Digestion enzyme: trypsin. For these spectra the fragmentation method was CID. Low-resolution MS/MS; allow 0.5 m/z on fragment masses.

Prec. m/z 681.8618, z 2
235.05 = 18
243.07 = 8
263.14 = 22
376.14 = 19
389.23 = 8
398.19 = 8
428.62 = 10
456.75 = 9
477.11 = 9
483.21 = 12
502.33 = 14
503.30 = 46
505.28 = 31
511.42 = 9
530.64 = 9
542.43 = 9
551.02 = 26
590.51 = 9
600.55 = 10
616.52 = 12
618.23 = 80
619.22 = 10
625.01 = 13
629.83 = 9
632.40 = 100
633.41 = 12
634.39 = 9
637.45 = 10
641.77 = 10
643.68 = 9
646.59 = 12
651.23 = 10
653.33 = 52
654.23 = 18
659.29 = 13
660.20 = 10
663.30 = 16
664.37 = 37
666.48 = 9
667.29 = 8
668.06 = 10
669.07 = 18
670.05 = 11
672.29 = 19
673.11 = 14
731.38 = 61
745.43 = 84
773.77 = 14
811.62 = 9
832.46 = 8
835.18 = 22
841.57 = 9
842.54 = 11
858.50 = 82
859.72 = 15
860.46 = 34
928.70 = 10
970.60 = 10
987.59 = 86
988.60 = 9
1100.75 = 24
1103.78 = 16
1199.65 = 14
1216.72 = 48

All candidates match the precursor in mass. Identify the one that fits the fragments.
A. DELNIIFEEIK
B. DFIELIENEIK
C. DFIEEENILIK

DFIELIENEIK (B).

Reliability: 0.99
Fragment annotation: y3 = 389.23; y4 = 503.30; y5 = 632.40; y6 = 745.43; y7 = 858.50; y8 = 987.59; y9 = 1100.75; y9^2+ = 551.02; b2 = 263.14; b3 = 376.14; b4 = 505.28; b5 = 618.23; b6 = 731.38; b7 = 860.46; b10 = 1216.72; y2-17 = 243.07; b7-18 = 842.54; b10-17 = 1199.65; a2 = 235.05; a7 = 832.46; b5 isotope = 619.22; y5 isotope = 633.41; y8 isotope = 988.60